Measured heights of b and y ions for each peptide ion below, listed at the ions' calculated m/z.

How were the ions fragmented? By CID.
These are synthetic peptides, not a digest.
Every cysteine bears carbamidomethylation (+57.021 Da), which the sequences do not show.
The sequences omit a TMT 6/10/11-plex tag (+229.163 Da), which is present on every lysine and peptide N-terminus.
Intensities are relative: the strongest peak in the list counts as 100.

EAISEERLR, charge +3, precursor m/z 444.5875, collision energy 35
175.1190; 14 "y1+" | 222.6557; 17 "y3++" |
287.1770; 100 "y4++" | 288.2030; 11 "y2+" |
351.6983; 2 "y5++" | 359.2128; 8 "b1+" |
395.2143; 4 "y6++" | 430.2499; 30 "b2+" |
451.7563; 1 "y7++" | 487.2749; 8 "y8++" |
522.7798; 30 "b7++" | 543.3340; 19 "b3+" |
573.3467; 2 "y4+" | 579.3218; 18 "b8++" |
630.3660; 8 "b4+" | 702.3893; 1 "y5+" |
759.4086; 31 "b5+" | 888.4512; 4 "b6+"

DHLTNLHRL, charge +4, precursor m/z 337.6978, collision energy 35
132.1019; 4 "y1+" | 213.1346; 22 "y3++" |
218.1345; 18 "y5+++" | 241.6317; 47 "b2++" |
251.8170; 4 "y6+++" | 269.6766; 18 "y4++" |
288.2030; 36 "y2+" | 289.5117; 24 "y7+++" |
298.1737; 20 "b3++" | 326.6981; 24 "y5++" |
345.1971; 38 "b1+" | 348.6975; 18 "b4++" |
354.1961; 4 "b7+++" | 377.2219; 76 "y6++" |
405.7190; 78 "b5++" | 425.2619; 100 "y3+" |
433.7640; 78 "y7++" | 462.2610; 11 "b6++" |
482.2561; 40 "b2+" | 502.2934; 2 "y8++" |
538.3460; 11 "y4+" | 595.3401; 2 "b3+" |
652.3889; 7 "y5+"

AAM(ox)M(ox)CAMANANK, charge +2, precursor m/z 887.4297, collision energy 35
301.2073; 12 "b1+" | 372.2444; 29 "b2+" |
376.2757; 32 "y1+" | 474.7603; 20 "y7++" |
490.3187; 29 "y2+" | 519.2798; 11 "b3+" |
561.3558; 35 "y3+" | 628.2934; 2 "y9++" |
666.3152; 6 "b4+" | 675.3987; 62 "y4+" |
737.3297; 5 "y11++" | 746.4358; 68 "y5+" |
826.3459; 18 "b5+" | 877.4763; 100 "y6+" |
948.5134; 22 "y7+" | 1028.4235; 22 "b7+" |
1099.4606; 22 "b8+" | 1108.5441; 34 "y8+" |
1213.5035; 11 "b9+" | 1255.5795; 18 "y9+" |
1284.5406; 12 "b10+" | 1398.5836; 6 "b11+" |
1402.6149; 5 "y10+" | 1473.6520; 18 "y11+"

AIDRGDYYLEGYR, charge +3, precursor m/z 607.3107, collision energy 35
175.1190; 4 "y1+" | 301.2073; 5 "b1+" |
338.1823; 2 "y2+" | 343.2133; 11 "b4++" |
371.7241; 2 "b5++" | 395.2037; 41 "y3+" |
400.7005; 2 "y6++" | 414.2914; 6 "b2+" |
429.2375; 100 "b6++" | 510.7692; 6 "b7++" |
524.2463; 14 "y4+" | 529.3184; 37 "b3+" |
568.2563; 2 "y9++" | 592.3009; 32 "b8++" |
637.3304; 22 "y5+" | 646.3069; 49 "y10++" |
648.8429; 33 "b9++" | 703.8204; 5 "y11++" |
713.3642; 78 "b10++" | 742.4409; 49 "b5+" |
760.3624; 8 "y12++" | 800.3937; 18 "y6+" |
823.4066; 37 "b12++" | 857.4678; 1 "b6+" |
963.4570; 52 "y7+" | 1078.4840; 1 "y8+" |
1135.5055; 6 "y9+" | 1183.5945; 2 "b8+" |
1482.7427; 1 "b11+"

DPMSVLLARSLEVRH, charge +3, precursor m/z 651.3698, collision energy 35
345.1971; 13 "b1+" | 411.2463; 16 "y3+" |
606.8522; 16 "b9++" | 706.9103; 3 "b11++" |
759.3909; 6 "b5+" | 771.4316; 100 "b12++" |
804.4561; 29 "y14++" | 820.9658; 6 "b13++" |
872.4749; 6 "b6+" | 899.0164; 16 "b14++"